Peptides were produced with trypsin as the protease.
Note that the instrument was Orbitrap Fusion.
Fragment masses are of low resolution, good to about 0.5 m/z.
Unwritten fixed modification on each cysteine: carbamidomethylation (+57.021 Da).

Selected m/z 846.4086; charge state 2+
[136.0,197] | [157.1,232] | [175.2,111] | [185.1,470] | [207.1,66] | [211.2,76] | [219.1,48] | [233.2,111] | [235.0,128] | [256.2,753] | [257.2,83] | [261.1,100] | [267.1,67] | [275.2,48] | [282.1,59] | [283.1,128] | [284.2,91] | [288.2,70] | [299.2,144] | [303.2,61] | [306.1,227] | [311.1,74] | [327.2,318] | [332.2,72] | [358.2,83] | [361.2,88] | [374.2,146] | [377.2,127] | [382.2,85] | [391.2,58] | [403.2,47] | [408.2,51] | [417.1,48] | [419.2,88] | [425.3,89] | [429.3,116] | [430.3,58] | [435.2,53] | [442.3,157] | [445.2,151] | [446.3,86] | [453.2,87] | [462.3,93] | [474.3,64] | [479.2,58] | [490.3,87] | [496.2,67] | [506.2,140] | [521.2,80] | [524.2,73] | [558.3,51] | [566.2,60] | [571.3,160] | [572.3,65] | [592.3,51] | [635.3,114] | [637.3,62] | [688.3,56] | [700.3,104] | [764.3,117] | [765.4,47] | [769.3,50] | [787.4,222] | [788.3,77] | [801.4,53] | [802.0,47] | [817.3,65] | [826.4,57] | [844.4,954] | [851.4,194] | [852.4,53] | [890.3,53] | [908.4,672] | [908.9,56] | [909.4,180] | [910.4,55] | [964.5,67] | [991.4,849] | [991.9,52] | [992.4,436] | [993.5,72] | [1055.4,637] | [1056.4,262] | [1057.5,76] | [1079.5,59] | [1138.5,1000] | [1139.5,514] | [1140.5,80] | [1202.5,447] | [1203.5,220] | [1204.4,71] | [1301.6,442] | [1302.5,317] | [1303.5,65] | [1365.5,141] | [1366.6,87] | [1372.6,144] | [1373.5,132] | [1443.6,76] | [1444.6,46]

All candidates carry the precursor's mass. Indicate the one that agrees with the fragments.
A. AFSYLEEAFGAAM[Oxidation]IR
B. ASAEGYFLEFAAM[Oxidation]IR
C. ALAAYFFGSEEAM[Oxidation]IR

Which one? C, ALAAYFFGSEEAM[Oxidation]IR. Matches (b and y ions) = 8 for A, 4 for B and 17 for C.

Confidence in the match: 99%
Peak labels:
y1	175.2
y2	288.2
y3	435.2
y4	506.2
y5	635.3
y6	764.3
y7	851.4
y8	908.4
y9	1055.4
y10	1202.5
y11	1365.5
b2	185.1
b3	256.2
b4	327.2
b5	490.3
b6	637.3
b10	1057.5
y8-H2O	890.3
a4	299.2
a5	462.3
a2 or y1-H2O	157.1
immonium Y	136.0
y6 isotope	765.4
y7 isotope	852.4
y9 isotope	1056.4
y10 isotope	1203.5
y11 isotope	1366.6